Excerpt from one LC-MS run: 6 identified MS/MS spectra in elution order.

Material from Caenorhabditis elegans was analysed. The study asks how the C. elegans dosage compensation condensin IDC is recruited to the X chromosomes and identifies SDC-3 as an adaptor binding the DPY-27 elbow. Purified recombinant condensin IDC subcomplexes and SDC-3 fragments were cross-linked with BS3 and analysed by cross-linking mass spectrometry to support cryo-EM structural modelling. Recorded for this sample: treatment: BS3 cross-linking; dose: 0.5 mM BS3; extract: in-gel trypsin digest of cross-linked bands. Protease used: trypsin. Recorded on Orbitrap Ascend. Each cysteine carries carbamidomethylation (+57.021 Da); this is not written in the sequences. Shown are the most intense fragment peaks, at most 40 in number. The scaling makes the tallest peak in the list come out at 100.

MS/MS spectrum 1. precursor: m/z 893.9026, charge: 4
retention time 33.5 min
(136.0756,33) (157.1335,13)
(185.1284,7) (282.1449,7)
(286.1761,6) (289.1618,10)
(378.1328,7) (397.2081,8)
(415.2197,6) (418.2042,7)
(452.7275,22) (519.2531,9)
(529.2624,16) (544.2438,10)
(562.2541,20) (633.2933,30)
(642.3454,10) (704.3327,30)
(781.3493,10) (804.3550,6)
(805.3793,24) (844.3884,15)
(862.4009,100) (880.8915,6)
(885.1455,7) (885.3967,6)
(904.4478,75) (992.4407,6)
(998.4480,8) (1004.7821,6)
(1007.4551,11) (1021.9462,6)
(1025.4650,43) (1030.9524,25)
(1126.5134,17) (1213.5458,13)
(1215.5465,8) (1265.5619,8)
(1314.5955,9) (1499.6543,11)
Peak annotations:
y8	862.40
y9	1025.47
imm(Y)	136.08
y6	704.33
y5	633.29
b18^2	1030.95
y7	805.38
b5	562.25
y10	1126.51
y8-18	844.39
a2	157.13
y11	1213.55
y9-18	1007.46
b5-18	544.24
y2	289.16
y4	519.25
y12	1314.60
b4-18	397.21
b23-18^2	1265.56
int TEM[+15.9949]	378.13
y3	418.20
b2	185.13
b14^2	804.36
b3	286.18
b18-18^2	1021.95
b4	415.22
Candidate: ALTEM[+15.9949]PDYQAADERPNNQPTTSTYGTANTENR (prob. 99%)

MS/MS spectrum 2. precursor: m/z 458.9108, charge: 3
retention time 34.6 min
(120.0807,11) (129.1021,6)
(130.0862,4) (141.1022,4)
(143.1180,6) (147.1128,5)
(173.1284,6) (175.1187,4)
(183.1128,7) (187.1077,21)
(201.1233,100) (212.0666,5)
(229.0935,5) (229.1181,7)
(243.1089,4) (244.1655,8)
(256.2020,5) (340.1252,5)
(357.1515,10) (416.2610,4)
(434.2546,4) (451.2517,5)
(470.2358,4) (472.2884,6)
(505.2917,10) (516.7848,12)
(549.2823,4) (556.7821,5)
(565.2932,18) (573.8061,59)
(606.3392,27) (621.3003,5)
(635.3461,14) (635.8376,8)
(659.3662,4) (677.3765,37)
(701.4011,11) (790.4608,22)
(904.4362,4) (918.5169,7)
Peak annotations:
a2	201.12
y10^2	573.81
y6	677.38
y5	606.34
y7	790.46
y10-17^2	565.29
y9^2	516.78
int NNQ	357.15
y4	505.29
y8	918.52
b2	229.12
y1-18	129.10
y8-17^2	451.25
int NN	229.09
y1	147.11
y6-18	659.37
y3	434.25
int NQ	243.11
int LNNQ	470.24
y1-17	130.09
Candidate: DLNNQLATAMRK (prob. 99%)

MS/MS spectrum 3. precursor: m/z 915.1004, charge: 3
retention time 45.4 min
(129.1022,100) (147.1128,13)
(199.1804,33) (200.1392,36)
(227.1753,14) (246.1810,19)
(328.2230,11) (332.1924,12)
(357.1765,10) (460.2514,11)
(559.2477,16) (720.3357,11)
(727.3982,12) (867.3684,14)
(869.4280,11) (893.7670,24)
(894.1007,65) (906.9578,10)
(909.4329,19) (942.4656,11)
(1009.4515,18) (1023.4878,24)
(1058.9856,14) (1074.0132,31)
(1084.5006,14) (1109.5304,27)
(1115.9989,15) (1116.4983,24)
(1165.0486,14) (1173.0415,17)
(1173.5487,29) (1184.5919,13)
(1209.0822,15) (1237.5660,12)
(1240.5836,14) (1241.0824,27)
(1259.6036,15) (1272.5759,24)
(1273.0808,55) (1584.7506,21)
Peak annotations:
y1-18	129.10
precursor-64^3 13C	894.10
y22^2 13C	1273.08
b2	200.14
y22-64^2 13C	1241.08
y22^2	1272.58
precursor-64^3	893.77
y19^2 13C	1116.50
y13	1584.75
y19^2	1116.00
y22-64^2	1240.58
y7	867.37
y1	147.11
b7	727.40
y3	332.19
y6	720.34
y4	460.25
Candidate: AKAELDVSESELKDM[+15.9949]TIM[+15.9949]MEQGQK (prob. 85%)

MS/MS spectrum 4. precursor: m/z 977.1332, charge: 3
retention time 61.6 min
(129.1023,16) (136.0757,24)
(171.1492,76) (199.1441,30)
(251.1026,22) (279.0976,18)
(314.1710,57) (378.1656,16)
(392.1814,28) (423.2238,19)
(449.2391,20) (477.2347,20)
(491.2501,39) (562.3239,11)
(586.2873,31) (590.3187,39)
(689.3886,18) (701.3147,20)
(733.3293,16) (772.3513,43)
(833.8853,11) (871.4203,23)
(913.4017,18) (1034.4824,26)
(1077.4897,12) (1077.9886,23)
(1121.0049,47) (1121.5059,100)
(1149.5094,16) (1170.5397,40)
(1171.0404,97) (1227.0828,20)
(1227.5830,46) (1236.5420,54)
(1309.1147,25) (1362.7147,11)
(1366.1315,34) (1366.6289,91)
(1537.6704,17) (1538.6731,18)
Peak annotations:
y20^2 13C	1121.51
y21^2 13C	1171.04
y24^2 13C	1366.63
a2	171.15
b3	314.17
y10	1236.54
y20^2	1121.00
y22^2 13C	1227.58
y6	772.35
y21^2	1170.54
int VDYL	491.25
b5	590.32
y24^2	1366.13
y4	586.29
b2	199.14
int DYL	392.18
y8	1034.48
imm(Y)	136.08
y7	871.42
y19^2 13C	1077.99
int DY-28	251.10
b4	477.23
a4	449.24
y5	701.31
y22^2	1227.08
y3	423.22
int DY	279.10
y13 13C	1538.67
b6	689.39
y13	1537.67
y1-18	129.10
y6-17^2	378.17
y9	1149.51
y19^2	1077.49
a5	562.32
Candidate: VVDYLVSCSGALKDSVSDYVADYFEK (prob. 99%)

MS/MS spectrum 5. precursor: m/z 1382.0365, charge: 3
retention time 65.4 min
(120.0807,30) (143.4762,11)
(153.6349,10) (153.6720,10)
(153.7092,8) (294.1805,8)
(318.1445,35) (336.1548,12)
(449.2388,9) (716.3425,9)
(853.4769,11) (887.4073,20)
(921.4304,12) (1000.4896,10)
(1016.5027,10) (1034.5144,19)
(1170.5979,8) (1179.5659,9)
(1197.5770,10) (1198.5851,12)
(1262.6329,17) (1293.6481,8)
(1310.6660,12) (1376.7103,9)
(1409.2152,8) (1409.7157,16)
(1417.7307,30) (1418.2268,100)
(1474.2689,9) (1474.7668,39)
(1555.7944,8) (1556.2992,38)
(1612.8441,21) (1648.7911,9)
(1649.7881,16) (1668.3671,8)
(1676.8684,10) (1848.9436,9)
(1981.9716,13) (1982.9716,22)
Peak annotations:
b3-18	318.14
y26^2	1417.73
imm(F)	120.08
y18 13C	1982.97
y8	887.41
b9	1034.51
y15 13C	1649.79
y26-17^2 13C	1409.72
y18	1981.97
b3	336.15
b11	1310.67
b8	921.43
b10 13C	1198.59
b10	1197.58
y9	1000.49
b9-18	1016.50
b4	449.24
y15	1648.79
y6	716.34
y27^2	1474.27
b10-18	1179.57
y11	1170.60
y28^2	1555.79
y26-17^2	1409.22
y2	294.18
Candidate: STFLSEQQLYLPTLGIENKPHVAFEMGLLGNSGMFFK (prob. 90%)

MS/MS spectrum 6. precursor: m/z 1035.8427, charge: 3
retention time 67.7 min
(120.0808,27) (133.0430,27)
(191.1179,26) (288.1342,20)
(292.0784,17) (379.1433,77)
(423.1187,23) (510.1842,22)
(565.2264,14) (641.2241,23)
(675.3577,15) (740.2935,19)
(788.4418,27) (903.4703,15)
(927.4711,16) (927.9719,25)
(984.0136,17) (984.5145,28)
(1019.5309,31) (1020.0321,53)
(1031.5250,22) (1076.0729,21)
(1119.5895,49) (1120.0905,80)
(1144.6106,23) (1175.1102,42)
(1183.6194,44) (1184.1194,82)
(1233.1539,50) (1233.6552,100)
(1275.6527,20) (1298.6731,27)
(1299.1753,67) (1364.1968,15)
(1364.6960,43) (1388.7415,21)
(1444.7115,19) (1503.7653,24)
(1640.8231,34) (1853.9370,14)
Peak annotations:
y21^2 13C	1233.66
y20^2 13C	1184.12
y19^2 13C	1120.09
b3	379.14
y22^2 13C	1299.18
y17^2 13C	1020.03
y21^2	1233.15
y19^2	1119.59
y20^2	1183.62
y23^2 13C	1364.70
y20-17^2	1175.11
y13	1640.82
y17^2	1019.53
y16^2 13C	984.51
y22^2	1298.67
imm(C(cam))	133.04
y6	788.44
imm(F)	120.08
a2	191.12
y15^2 13C	927.97
y12	1503.77
y9	1144.61
int CMM	423.12
b5	641.22
b4	510.18
y8	1031.53
y11	1388.74
y18^2	1076.07
y10	1275.65
b6	740.29
int CM	292.08
y16^2	984.01
y15^2	927.47
y23^2	1364.20
y7	903.47
y5	675.36
y15	1853.94
Candidate: AFCMMVQSLAINVHDLMLQDITHVYR (prob. 99%)